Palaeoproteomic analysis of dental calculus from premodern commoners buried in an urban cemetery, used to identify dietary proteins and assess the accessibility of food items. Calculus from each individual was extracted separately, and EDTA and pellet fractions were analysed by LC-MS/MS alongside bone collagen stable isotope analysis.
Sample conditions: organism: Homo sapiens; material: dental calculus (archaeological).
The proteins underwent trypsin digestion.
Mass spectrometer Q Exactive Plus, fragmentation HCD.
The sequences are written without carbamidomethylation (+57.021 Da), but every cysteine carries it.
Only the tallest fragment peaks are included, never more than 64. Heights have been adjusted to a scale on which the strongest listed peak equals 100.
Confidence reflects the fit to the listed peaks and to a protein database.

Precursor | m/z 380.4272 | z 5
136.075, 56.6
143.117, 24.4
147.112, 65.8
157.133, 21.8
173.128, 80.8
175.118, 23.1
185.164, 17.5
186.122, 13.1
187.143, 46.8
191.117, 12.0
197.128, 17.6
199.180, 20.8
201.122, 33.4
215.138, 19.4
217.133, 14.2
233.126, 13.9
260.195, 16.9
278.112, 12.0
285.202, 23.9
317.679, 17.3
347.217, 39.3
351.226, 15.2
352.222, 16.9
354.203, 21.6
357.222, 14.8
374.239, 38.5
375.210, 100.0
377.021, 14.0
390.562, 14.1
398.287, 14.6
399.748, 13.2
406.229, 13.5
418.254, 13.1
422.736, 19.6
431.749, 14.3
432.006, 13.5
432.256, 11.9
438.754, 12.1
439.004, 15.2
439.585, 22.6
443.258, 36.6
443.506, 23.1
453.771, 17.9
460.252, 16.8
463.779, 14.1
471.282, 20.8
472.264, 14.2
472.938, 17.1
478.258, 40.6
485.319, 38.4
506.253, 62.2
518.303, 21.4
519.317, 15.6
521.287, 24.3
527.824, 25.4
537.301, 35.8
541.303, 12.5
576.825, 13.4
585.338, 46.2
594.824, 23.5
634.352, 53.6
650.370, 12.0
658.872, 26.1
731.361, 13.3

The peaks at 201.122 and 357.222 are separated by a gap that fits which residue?
A residue mass of 156.101, that of arginine (R), matches the observed gap of 156.100.

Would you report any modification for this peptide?
Nope.

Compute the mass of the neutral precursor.
From (m/z − 1.00728) × 5 we get 1897.100 Da.

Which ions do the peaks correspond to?
147.112 -> y1 | 585.338 -> y5 | 471.282 -> y8++ | 527.824 -> y9++ | 352.222 -> y9+++ | 390.562 -> y10+++ | 658.872 -> y11++ | 439.585 -> y11+++ | 201.122 -> b2 | 357.222 -> b3 | 485.319 -> b4 | 422.736 -> b7++ | 406.229 -> y7-NH3++ | 519.317 -> y9-NH3++ | 576.825 -> y10-NH3++ | 650.370 -> y11-NH3++ | 173.128 -> a2 | 377.021 -> prec-NH3^5 | 398.287 -> int LRK

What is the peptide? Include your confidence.
SLRKPFDILSRRPGQK (99%)

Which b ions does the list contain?
b2, b3, b4 and b7.

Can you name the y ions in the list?
y1, y5, y8, y9, y10 and y11.